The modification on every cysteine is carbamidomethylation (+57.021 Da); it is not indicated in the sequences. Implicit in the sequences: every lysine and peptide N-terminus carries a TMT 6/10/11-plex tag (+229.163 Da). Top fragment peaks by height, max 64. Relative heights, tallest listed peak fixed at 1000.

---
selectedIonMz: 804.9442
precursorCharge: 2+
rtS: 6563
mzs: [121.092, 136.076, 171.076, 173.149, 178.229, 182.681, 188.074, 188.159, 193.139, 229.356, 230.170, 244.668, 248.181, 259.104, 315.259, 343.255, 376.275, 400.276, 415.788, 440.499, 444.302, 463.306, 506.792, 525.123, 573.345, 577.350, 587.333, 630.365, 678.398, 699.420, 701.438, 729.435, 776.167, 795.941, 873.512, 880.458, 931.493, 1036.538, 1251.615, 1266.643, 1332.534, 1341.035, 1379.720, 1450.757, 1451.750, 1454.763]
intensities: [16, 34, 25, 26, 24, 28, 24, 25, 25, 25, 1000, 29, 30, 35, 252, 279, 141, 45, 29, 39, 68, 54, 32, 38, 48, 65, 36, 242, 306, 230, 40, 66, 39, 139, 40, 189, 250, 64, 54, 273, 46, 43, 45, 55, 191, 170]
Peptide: ITEGVSDTNSK
Conf.: firm
Chemical formula: C62[13C]8H119N15[15N]2O25
Precursor mass error: -2.1 ppm
Share of listed intensity explained: 70%
Neutral mass: 1607.874 Da
Stretches of unproven order: S6-D7
Fragment assignments: 230.170 = intact tag, 315.259 = a(1), 343.255 = b(1), 376.275 = y(1), 444.302 = b(2), 463.306 = y(2), 573.345 = b(3), 577.350 = y(3), 630.365 = b(4), 678.398 = y(4), 701.438 = a(5), 729.435 = b(5), 795.941 = precursor-H2O(2+), 880.458 = y(6), 931.493 = b(7), 1036.538 = y(8), 1266.643 = y(10)

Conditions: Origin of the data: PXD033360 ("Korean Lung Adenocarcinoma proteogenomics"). Sample origin: Homo sapiens. The sample: material: lung tissue; clinical group: never-smoker lung adenocarcinoma without EGFR or ALK alteration; extract: tryptic peptides, high-pH reversed-phase fraction, global proteome; fraction: 9. Digestion protease: trypsin. The instrument in this experiment was Q Exactive; ions were fragmented by HCD.